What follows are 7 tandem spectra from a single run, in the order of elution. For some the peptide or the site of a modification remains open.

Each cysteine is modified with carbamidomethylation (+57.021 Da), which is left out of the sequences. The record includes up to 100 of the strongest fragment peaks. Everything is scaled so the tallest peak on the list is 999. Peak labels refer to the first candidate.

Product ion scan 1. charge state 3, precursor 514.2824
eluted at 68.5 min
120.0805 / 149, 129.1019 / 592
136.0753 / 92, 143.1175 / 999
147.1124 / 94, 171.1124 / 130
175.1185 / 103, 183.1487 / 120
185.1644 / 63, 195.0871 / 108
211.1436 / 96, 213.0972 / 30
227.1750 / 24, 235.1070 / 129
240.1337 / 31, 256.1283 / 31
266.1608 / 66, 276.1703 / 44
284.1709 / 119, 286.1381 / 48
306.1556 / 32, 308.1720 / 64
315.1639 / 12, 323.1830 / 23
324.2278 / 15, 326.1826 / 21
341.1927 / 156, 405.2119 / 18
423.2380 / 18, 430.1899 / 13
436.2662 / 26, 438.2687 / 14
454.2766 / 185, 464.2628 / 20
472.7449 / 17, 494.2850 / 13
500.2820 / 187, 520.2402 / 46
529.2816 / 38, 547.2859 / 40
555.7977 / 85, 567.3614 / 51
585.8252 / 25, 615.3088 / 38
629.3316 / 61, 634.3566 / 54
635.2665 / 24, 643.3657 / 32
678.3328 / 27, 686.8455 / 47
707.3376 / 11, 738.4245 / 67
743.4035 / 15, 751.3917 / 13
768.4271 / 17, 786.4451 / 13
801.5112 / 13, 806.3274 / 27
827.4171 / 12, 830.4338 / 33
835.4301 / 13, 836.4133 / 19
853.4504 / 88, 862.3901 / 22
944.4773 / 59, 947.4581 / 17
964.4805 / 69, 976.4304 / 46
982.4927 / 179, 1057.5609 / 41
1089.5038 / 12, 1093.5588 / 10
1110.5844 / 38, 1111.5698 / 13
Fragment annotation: 175.12 is y1; 500.28 is y4; 615.31 is y5; 743.40 is y6; 830.43 is y7; 944.48 is y8; 472.74 is y8^2+; 1057.56 is y9; 529.28 is y9^2+; 585.83 is y10^2+; 634.36 is y11^2+; 423.24 is y11^3+; 256.13 is b3-H2O
Likeliest peptide: SSVPLLNSKDPIDR (confidence 0.90)
Mods: none
Elemental formula: C66H113N19O23
Calculated mass: 1539.8257 Da
Error: -0.2 ppm
Order not shown by the fragments: S1-V3, P11-D13

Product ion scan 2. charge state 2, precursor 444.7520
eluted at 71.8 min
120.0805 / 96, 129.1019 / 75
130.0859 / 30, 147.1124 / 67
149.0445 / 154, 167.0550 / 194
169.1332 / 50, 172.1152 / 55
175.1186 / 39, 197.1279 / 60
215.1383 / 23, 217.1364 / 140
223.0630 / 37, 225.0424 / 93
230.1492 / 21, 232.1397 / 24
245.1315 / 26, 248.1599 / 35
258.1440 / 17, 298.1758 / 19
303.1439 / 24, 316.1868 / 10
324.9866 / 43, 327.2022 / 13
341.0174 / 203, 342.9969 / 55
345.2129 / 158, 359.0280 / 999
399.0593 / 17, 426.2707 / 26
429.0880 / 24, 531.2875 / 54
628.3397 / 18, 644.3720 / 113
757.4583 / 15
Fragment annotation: 175.12 is y1; 531.29 is y4; 644.37 is y5; 757.46 is y6; 245.13 is b2; 217.14 is a2
Likeliest peptide: MLLEINR (confidence 0.50) / MILGLEGR (confidence 0.15) / MLAQQAVK (confidence 0.10) / something else (confidence 0.25)
The evidence is split between these peptides.

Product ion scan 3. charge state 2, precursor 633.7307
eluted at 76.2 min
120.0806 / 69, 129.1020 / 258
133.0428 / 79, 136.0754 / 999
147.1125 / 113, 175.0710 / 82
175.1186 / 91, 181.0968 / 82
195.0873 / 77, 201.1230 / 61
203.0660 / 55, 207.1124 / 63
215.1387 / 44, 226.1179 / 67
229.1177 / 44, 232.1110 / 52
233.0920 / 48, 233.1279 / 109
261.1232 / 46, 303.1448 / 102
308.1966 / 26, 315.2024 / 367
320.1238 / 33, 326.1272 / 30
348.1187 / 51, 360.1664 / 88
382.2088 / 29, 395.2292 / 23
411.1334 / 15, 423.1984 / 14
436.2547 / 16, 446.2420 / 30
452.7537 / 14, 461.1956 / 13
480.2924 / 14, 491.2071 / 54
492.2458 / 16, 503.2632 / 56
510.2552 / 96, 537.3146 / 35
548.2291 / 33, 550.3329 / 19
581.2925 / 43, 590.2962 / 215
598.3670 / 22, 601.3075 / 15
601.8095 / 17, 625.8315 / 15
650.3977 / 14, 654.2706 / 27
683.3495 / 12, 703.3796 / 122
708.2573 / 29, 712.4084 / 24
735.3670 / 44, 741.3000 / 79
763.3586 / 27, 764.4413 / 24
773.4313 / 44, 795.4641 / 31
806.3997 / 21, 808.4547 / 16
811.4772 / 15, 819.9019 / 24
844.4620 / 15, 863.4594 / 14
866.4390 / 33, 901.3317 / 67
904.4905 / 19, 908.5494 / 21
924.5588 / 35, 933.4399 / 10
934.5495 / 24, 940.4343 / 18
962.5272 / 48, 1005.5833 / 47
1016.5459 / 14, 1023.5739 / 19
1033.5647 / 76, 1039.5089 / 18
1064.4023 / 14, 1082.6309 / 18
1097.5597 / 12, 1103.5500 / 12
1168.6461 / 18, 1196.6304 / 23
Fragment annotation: 303.14 is y2; 360.17 is y3; 491.21 is y4; 654.27 is y5; 741.30 is y6; 901.33 is y7; 1064.40 is y8; 203.07 is b2; 348.12 is b3-H2O; 175.07 is a2; 326.13 is int. MGH; 411.13 is int. SYC; 120.08 is imm(F); 133.04 is imm(C(cam)); 136.08 is imm(Y)
Likeliest peptide: DSYCSYMGHF (confidence 0.95)
Mods: only the fixed ones
Elemental formula: C55H71N13O18S2
Calculated mass: 1265.4481 Da
Error: -1.0 ppm
Order not shown by the fragments: D1-S2, H9-F10

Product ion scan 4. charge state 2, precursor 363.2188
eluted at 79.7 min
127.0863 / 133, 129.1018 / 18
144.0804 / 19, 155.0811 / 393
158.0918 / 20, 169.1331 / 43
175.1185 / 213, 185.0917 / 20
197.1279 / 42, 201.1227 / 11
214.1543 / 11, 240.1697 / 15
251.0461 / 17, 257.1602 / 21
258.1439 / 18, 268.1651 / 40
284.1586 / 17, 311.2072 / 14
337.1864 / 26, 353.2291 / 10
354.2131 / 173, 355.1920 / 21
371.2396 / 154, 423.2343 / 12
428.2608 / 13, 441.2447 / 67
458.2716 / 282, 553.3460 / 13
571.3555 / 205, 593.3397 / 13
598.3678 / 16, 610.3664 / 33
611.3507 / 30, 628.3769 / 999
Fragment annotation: 175.12 is y1; 371.24 is y3; 458.27 is y4; 571.36 is y5; 628.38 is y6; 155.08 is b2; 268.17 is b3; 158.09 is y1-NH3; 257.16 is y2-NH3; 353.23 is y3-H2O; 441.24 is y4-NH3; 553.35 is y5-H2O; 610.37 is y6-H2O; 611.35 is y6-NH3; 337.19 is b4-H2O; 127.09 is a2; 240.17 is a3; 354.21 is precursor-H2O^2+; 169.13 is int. PV-CO; 185.09 is int. SP; 197.13 is int. PV; 201.12 is int. LS; 258.14 is int. GLS; 284.16 is int. SPV
Likeliest peptide: PGLSPVR (confidence 0.99)
Mods: none
Elemental formula: C32H56N10O9
Calculated mass: 724.4232 Da
Error: -0.2 ppm
Order not shown by the fragments: P5-V6

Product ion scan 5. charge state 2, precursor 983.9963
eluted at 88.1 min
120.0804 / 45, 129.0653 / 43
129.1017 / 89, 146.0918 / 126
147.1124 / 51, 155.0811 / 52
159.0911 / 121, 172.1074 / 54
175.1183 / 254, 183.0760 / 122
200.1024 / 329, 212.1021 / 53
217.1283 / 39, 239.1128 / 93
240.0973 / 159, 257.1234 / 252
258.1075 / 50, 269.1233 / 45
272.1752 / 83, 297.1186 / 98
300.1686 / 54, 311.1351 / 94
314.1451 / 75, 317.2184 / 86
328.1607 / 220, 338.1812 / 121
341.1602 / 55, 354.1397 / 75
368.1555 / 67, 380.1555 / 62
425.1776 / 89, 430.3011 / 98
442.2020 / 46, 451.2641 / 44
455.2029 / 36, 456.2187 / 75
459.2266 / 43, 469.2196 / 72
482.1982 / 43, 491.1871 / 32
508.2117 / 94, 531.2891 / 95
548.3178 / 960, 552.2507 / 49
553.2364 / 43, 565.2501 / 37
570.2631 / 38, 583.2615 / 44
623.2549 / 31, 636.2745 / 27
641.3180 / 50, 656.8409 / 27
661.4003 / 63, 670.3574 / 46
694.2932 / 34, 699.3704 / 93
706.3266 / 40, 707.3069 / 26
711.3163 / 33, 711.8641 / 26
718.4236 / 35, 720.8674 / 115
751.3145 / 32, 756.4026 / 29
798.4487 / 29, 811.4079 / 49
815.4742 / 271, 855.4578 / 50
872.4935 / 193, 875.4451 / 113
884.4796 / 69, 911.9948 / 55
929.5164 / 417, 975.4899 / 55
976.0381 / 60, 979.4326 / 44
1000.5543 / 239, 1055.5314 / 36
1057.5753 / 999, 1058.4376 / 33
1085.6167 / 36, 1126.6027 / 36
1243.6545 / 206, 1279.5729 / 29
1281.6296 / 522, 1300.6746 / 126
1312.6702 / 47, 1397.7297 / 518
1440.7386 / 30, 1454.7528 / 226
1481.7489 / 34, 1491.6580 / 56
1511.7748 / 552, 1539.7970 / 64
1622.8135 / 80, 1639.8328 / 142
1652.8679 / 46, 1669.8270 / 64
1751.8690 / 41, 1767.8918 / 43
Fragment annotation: 175.12 is y1; 338.18 is y2; 451.26 is y3; 548.32 is y4; 661.40 is y5; 718.42 is y6; 815.47 is y7; 872.49 is y8; 929.52 is y9; 1000.55 is y10; 1057.58 is y11; 1243.65 is y12; 1300.67 is y13; 1397.73 is y14; 699.37 is y14^2+; 1454.75 is y15; 1511.77 is y16; 1639.83 is y17; 1767.89 is y18; 200.10 is b2; 328.16 is b3; 456.22 is b4; 570.26 is b6; 531.29 is y4-NH3; 798.45 is y7-NH3; 1622.81 is y17-NH3; 183.08 is b2-NH3; 311.14 is b3-NH3; 552.25 is b6-H2O; 553.24 is b6-NH3; 706.33 is b8-H2O; 707.31 is b8-NH3; 172.11 is a2; 300.17 is a3; 975.49 is precursor-NH3^2+; 129.07 is int. GA; 155.08 is int. GP; 212.10 is int. GGP; 257.12 is int. QQ; 269.12 is int. GGPG; 314.15 is int. QQG; 341.16 is int. PGW; 442.20 is int. QQQG; 469.22 is int. PGWGA; 159.09 is imm(W)
Likeliest peptide: AQQQGGPGWGAGGPGLPLYR (confidence 0.99)
Mods: none
Elemental formula: C88H131N27O25
Calculated mass: 1965.9809 Da
Error: -1.5 ppm
Order not shown by the fragments: A1-Q2

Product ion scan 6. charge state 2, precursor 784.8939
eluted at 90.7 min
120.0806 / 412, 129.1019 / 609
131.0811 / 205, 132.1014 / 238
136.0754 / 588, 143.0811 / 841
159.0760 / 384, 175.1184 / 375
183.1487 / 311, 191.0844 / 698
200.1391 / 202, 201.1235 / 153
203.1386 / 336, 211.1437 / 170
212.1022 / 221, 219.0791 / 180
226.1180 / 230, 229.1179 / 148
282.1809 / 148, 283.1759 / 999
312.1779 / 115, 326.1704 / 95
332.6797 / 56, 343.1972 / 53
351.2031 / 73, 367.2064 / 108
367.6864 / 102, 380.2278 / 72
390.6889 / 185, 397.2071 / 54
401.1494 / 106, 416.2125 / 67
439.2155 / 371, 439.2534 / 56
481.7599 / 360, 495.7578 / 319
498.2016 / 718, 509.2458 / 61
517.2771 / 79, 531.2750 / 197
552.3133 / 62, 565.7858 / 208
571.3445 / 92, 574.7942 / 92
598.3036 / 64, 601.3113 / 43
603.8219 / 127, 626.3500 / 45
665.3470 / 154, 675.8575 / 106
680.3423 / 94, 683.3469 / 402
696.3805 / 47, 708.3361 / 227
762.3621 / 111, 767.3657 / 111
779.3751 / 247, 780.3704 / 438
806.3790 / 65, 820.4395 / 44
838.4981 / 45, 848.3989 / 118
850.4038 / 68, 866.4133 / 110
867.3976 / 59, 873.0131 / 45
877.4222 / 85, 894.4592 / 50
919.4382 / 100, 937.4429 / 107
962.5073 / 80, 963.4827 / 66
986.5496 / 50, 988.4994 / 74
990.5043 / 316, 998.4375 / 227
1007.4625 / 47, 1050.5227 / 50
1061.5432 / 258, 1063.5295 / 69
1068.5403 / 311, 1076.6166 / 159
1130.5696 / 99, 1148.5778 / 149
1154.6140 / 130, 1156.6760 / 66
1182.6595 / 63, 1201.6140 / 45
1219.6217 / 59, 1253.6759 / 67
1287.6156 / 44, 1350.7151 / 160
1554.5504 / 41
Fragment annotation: 132.10 is y1; 203.14 is y2; 571.34 is y6; 1068.54 is y11; 1350.72 is y14; 675.86 is y14^2+; 219.08 is b2; 598.30 is b6; 998.44 is b10; 343.20 is y4-H2O; 1050.52 is y11-H2O; 367.69 is b8-H2O^2+; 191.08 is a2
Likeliest peptide: SMPGKPPGMDPIASAL (confidence 0.85) / something else (confidence 0.15)
Mods: none
Elemental formula: C68H113N17O21S2
Calculated mass: 1567.7738 Da
Error: -0.4 ppm
Order not shown by the fragments: S1-M2, P3-K5, P7-D10, P11-S14

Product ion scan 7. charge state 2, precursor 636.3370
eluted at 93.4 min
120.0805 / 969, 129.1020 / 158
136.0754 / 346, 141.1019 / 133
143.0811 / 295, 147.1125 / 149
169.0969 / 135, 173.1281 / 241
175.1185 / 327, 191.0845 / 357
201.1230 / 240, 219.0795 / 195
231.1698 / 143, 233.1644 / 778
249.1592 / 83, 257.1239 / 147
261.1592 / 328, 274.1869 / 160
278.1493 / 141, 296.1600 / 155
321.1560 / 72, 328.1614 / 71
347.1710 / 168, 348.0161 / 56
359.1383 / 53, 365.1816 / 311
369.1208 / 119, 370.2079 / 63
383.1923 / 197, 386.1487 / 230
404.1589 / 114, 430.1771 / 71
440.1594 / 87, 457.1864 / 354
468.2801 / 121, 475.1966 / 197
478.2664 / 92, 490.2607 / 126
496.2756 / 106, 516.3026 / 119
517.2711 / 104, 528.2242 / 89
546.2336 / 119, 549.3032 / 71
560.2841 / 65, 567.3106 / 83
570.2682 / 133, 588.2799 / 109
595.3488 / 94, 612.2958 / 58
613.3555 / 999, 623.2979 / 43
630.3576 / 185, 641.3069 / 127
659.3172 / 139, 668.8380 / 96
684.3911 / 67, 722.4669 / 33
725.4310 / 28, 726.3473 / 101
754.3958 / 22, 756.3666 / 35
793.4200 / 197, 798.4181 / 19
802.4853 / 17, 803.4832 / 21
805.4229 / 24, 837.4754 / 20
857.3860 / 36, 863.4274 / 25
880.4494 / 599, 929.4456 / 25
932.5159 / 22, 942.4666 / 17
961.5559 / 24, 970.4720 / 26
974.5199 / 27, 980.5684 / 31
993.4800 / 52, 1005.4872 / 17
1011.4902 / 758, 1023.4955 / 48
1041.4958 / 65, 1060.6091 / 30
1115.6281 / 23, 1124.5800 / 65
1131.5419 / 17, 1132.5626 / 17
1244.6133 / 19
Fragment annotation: 231.17 is y2; 516.30 is y5; 613.36 is y6; 684.39 is y7; 219.08 is b2; 404.16 is b5; 475.20 is b6; 588.28 is b7; 659.32 is b8; 756.37 is b9; 1041.50 is b12; 595.35 is y6-H2O; 386.15 is b5-H2O; 457.19 is b6-H2O; 570.27 is b7-H2O; 641.31 is b8-H2O; 1023.50 is b12-H2O; 191.08 is a2; 560.28 is a7; 257.12 is int. GGAA; 278.15 is int. PPT-H2O; 296.16 is int. PPT; 383.19 is int. PPTS; 496.28 is int. PPTSL
Likeliest peptide: SMGGAAIAPPTSLV (confidence 0.99)
Mods: none
Elemental formula: C55H94N14O18S
Calculated mass: 1270.6591 Da
Error: +0.3 ppm
Order not shown by the fragments: S1-M2, G3-A5, P10-S12, L13-V14

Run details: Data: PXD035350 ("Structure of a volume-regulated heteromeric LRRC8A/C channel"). Species listed for the study: Homo sapiens and Mus musculus. Proteins were proteolysed with trypsin. Acquisition was done on Orbitrap Exploris 480.